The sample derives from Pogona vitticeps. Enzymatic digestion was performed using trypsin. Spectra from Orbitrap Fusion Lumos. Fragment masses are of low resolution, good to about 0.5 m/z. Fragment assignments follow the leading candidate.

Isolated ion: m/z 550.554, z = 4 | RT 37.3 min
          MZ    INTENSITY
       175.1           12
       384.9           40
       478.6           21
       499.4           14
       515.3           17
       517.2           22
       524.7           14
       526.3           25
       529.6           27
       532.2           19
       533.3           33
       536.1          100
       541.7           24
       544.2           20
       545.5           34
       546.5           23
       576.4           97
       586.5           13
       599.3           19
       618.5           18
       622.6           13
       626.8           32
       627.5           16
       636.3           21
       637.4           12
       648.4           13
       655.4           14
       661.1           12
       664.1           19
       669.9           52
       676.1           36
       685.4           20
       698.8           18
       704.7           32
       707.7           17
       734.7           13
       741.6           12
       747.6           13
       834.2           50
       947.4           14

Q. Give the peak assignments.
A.
175.1	y1 or b2
384.9	y10+++
515.3	b5-H2O
524.7	b10++
533.3	b5
576.4	y10++
599.3	y16+++
626.8	y11++
676.1	y18+++ or b19+++
704.7	y19+++
834.2	y15++
947.4	b9

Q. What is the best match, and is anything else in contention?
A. SSETKPTSETPVLNKSKLPR (99%)

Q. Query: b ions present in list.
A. b5, b9 and b10.

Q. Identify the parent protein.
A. Transforming acidic coiled-coil-containing protein 1 isoform X1 (TACC1, A0A6J0SHV5), residues 222 to 241.